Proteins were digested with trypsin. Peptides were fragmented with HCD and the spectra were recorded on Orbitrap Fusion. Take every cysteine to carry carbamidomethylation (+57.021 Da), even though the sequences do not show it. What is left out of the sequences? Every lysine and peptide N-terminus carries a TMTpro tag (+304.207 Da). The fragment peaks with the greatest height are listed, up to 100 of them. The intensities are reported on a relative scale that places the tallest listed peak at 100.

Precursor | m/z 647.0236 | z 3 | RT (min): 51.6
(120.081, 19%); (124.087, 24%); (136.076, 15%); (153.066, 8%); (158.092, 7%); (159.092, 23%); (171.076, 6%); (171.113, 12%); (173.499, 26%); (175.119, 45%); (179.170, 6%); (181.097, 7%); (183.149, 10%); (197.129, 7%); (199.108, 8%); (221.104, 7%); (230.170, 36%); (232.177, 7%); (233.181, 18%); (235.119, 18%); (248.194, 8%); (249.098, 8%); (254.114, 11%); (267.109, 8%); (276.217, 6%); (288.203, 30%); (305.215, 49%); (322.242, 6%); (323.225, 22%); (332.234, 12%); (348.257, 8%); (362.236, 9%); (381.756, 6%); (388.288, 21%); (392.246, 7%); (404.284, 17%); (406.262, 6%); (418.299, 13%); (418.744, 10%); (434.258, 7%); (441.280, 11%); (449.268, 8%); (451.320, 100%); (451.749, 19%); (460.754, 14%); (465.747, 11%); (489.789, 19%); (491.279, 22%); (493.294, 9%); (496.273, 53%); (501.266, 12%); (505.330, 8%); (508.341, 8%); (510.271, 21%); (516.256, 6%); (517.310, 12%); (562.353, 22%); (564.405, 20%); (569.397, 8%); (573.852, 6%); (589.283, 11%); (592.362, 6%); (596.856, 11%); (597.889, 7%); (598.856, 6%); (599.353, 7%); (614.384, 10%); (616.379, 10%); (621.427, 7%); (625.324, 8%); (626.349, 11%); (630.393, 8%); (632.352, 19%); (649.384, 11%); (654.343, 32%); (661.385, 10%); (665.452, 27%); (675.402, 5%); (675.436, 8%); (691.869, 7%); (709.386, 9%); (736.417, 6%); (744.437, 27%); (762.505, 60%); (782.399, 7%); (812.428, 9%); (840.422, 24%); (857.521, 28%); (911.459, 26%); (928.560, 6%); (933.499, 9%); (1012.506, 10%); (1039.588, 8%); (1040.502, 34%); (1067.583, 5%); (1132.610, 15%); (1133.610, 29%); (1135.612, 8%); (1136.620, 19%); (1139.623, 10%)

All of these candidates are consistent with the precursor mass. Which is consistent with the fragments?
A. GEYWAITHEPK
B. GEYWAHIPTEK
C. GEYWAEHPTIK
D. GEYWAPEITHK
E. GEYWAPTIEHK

C
Matched fragment ions of the b and y series: 6 for A, 6 for B, 12 for C, 6 for D and 6 for E.

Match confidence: almost certain, 99%
Fragment assignments:
451.320	y1
564.405	y2
665.452	y3
762.505	y4
381.756	y4 2+
362.236	b1
491.279	b2
654.343	b3
840.422	b4
911.459	b5
1040.502	b6
589.283	b7 2+
441.280	y5-H2O 2+
626.349	a3
812.428	a4
1012.506	a6
136.076	Imm-Y
159.092	Imm-W
305.215	cleaved tag